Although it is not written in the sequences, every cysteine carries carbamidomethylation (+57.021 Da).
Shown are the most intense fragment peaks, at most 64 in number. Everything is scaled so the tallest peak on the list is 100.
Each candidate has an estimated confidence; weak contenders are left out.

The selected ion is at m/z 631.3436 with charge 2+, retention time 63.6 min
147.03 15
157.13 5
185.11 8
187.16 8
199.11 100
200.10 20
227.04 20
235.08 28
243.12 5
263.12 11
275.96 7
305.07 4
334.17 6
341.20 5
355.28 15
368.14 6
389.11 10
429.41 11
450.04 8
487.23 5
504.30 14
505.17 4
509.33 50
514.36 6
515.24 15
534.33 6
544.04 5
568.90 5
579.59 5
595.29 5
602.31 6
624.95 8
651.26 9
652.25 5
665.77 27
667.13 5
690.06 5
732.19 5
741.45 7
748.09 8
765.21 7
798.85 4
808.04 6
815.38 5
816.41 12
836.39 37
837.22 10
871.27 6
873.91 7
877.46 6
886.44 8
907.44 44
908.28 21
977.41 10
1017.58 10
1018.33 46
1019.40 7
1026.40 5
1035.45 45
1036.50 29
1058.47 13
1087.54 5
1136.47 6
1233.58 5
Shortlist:
* LIQAANFDIEK (very high, 99%)
Chemical formula: C57H92N14O18 | Calculated mass: 1260.6714 Da | Error: +1.0 ppm | Share of listed intensity explained: 53% | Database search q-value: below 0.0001 | Order not fixed by the main ion series: A5-N6
Fragment ions: a2 199.11, y9-H2O^2 509.33, y9 1035.45, y8 907.44, y7 836.39, y9 M+1 1036.50, y8 M+1 908.28, b2 227.04, y1 147.03, b3 355.28, y4 504.30, y3 389.11, y7 M+1 837.22, y5 651.26, y2 275.96, b7-NH3 741.45, y4-NH3 487.23, y5 M+1 652.25, a10 1087.54, y4 M+1 505.17

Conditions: The sample was taken from Filifactor alocis. Sample conditions: material: cells; medium: fastidious anaerobe agar; time: 3 days; extract: tryptic digest (PreOmics iST). For digestion, trypsin was used. Peptides were fragmented with HCD and the spectra were recorded on Orbitrap Fusion. Expect fragment mass errors of up to 0.5 m/z.